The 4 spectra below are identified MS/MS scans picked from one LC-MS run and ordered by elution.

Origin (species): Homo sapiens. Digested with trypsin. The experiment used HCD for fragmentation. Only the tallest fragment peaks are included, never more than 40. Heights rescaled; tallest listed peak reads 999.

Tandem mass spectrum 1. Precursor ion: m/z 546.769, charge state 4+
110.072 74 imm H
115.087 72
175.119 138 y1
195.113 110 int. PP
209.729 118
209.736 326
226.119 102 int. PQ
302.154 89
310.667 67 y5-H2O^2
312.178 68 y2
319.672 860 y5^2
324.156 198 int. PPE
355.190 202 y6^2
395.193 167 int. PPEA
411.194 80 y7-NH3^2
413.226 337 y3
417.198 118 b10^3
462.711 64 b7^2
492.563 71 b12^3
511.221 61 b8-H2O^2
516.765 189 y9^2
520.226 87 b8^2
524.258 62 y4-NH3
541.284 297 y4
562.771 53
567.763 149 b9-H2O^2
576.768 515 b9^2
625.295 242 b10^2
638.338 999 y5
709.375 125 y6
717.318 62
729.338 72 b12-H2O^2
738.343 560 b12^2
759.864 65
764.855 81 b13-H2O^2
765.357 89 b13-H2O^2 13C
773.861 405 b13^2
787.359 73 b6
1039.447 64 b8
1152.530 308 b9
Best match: EERKEDHDLPPEAPQTHR, 99%
Theoretical neutral mass: 2183.0356 Da | Share of listed intensity explained: 90% | Bonds covered: 11 of 17 | Order taken from the database: E1-D6, P11-E12

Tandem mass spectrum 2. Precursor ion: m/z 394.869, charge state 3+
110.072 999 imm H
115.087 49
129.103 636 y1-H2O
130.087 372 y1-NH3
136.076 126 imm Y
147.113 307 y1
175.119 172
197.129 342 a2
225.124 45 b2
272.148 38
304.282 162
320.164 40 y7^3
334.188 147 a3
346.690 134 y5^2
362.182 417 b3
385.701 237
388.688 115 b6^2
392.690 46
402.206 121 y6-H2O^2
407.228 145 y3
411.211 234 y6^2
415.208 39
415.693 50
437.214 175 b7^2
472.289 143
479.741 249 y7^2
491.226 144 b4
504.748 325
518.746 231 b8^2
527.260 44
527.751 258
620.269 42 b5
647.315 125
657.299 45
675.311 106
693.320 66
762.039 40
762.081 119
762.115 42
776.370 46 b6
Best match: [Gln->pyro-Glu]-QLHEERPYK, 99%
Theoretical neutral mass: 1181.5829 Da | Share of listed intensity explained: 71% | Bonds covered: 7 of 8 | Order taken from the database: Q1-L2

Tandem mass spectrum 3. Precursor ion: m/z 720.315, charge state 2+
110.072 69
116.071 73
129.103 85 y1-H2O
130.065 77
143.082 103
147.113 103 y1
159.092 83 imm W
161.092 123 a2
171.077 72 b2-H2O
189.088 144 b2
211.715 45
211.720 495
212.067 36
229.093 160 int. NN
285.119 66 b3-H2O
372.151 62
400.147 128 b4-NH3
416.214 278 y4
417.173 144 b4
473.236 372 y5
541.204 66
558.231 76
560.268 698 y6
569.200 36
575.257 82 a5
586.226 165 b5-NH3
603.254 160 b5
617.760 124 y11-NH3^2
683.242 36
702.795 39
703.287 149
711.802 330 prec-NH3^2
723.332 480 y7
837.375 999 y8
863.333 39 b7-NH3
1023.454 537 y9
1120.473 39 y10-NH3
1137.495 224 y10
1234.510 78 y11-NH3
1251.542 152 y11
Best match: STNNWNYSGPGDK, 99%
Theoretical neutral mass: 1438.6113 Da | Share of listed intensity explained: 81% | Bonds covered: 9 of 12 | Order taken from the database: S1-T2, P10-D12

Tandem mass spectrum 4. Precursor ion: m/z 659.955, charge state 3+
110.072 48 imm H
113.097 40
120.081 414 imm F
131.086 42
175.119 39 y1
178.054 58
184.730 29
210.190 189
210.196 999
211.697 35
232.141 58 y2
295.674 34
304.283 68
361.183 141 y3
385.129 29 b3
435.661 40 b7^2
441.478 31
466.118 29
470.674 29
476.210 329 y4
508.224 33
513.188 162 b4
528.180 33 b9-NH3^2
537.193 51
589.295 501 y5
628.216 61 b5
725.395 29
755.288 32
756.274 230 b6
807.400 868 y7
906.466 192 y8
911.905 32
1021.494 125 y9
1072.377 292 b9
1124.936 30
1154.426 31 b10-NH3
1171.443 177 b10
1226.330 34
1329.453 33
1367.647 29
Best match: HSC[Carbamidomethyl]QN[Deamidated]QNSDVFALDEGR, 95%
Theoretical neutral mass: 1976.8283 Da | Share of listed intensity explained: 67% | Bonds covered: 13 of 16 | Order taken from the database: H1-C3, F11-A12